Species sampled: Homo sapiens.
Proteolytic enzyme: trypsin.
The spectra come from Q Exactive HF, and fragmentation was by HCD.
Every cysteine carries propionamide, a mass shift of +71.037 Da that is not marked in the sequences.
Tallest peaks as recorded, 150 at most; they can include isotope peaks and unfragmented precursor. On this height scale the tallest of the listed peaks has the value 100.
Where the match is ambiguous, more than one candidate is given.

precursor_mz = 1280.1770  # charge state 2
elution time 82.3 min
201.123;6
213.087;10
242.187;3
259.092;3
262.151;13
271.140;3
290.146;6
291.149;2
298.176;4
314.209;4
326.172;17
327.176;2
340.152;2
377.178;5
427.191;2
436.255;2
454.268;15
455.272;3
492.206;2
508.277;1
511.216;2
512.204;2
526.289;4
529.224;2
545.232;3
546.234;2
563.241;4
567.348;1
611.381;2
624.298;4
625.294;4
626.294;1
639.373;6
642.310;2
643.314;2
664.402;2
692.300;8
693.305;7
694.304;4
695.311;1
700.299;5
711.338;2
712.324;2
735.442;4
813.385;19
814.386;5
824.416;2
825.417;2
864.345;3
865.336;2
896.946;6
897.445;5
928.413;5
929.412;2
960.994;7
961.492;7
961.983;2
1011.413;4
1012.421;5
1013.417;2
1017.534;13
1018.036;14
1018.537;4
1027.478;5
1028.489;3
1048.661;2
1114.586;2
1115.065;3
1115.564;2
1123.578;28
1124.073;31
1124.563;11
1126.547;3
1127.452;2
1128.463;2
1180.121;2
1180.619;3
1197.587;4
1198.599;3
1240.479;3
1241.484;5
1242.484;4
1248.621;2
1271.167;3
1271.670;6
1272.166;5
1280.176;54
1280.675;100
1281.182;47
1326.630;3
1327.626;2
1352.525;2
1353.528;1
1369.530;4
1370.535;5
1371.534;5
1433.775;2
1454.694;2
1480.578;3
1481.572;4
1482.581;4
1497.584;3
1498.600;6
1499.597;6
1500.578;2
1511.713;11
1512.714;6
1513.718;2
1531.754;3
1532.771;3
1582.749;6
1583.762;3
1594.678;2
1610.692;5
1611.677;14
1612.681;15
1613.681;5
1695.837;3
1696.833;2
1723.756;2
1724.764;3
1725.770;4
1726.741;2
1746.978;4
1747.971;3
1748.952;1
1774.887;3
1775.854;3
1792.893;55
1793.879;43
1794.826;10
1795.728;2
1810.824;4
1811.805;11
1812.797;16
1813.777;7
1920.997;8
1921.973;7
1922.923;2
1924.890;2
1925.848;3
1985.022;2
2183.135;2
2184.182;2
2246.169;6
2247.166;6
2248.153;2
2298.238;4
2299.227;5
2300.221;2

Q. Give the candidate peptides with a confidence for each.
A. SLIPDIKPLAGQEAVVDLHADDSR
Estimated probability: 99%
Alternatives: nothing close

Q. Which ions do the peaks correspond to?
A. {"262.15": "y2", "377.18": "y3", "492.21": "y4", "563.24": "y5", "700.30": "y6", "813.39": "y7", "928.41": "y8", "1027.48": "y9", "1126.55": "y10", "1197.59": "y11", "1326.63": "y12", "1454.69": "y13", "1511.71": "y14", "1582.75": "y15", "1695.84": "y16", "1792.89": "y17", "896.95": "y17 2+", "1921.00": "y18", "960.99": "y18 2+", "1017.53": "y19 2+", "2246.17": "y21", "1123.58": "y21 2+", "1180.12": "y22 2+", "201.12": "b2", "314.21": "b3", "526.29": "b5", "639.37": "b6", "1746.98": "b17", "545.23": "y5-H2O", "1774.89": "y17-H2O", "1775.85": "y17-NH3", "1114.59": "y21-H2O 2+", "1115.07": "y21-NH3 2+", "508.28": "b5-H2O", "611.38": "a6", "1271.17": "precursor-H2O 2+", "1271.67": "precursor-NH3 2+", "1280.18": "precursor 2+", "213.09": "internal-PD", "242.19": "internal-IK", "326.17": "internal-IPD", "454.27": "internal-PDIK", "664.40": "internal-PDIKPL", "327.18": "internal-IPD isotope", "455.27": "internal-PDIK isotope", "546.23": "y5-H2O isotope", "814.39": "y7 isotope", "897.45": "y17 2+ isotope", "929.41": "y8 isotope", "961.49": "y18 2+ isotope", "1018.04": "y19 2+ isotope", "1018.54": "y19 2+ 2nd isotope", "1028.49": "y9 isotope", "1115.56": "y21-NH3 2+ isotope", "1124.07": "y21 2+ isotope", "1180.62": "y22 2+ isotope", "1198.60": "y11 isotope", "1272.17": "precursor-NH3 2+ isotope", "1280.68": "precursor 2+ isotope", "1281.18": "precursor 2+ 2nd isotope", "1327.63": "y12 isotope", "1512.71": "y14 isotope", "1513.72": "y14 2nd isotope", "1583.76": "y15 isotope", "1696.83": "y16 isotope", "1747.97": "b17 isotope", "2247.17": "y21 isotope", "2248.15": "y21 2nd isotope"}

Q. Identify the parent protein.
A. Apoptotic chromatin condensation inducer in the nucleus (ACIN1, Q9UKV3), residues 873 to 896.

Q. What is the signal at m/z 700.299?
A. mz=700.299; ion=y6; description=the last 6 residues (HADDSR), charge 1+

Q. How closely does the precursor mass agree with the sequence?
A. The calculated m/z equals 1280.1743; accordingly, the error equals +2.1 ppm.

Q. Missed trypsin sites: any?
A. None.